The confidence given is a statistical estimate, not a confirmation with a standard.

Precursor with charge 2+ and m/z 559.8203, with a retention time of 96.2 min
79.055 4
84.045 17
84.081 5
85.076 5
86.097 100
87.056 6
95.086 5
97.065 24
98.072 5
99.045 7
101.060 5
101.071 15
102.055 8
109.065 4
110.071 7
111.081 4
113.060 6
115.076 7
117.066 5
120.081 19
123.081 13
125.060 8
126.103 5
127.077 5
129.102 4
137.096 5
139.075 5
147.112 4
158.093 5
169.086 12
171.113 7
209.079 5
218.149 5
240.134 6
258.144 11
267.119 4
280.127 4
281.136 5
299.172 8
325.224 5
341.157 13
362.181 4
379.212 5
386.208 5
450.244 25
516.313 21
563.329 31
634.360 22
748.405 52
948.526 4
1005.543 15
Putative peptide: LGSLNALAFGR
Match confidence: very high, 99%
Modified residues: none; Calculated mass: 1117.6244 Da; Bond coverage: 8 of 10; Source protein: Endonuclease/exonuclease/phosphatase domain-containing protein (CHLRE_01g018850v5, A0A2K3E5X8); Order not fixed by the main ion series: F9-R11
Assignments: imm L/I (86.097); imm N (87.056); imm F (120.081); y1-NH3 (158.093); b2 (171.113); b3-H2O (240.134); b3 (258.144); int. LNA (299.172); y3-NH3 (362.181); y3 (379.212); y4 (450.244); y5 (563.329); y6 (634.360); y7 (748.405); y9 (948.526); y10 (1005.543)

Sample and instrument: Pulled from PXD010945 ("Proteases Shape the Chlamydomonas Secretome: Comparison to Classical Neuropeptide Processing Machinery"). In terms of species, the sample is from Chlamydomonas reinhardtii. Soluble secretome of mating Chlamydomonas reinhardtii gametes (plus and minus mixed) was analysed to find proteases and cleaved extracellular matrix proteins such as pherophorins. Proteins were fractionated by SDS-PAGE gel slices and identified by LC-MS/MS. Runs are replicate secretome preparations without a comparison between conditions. Digested with trypsin. Instrument = Orbitrap Fusion.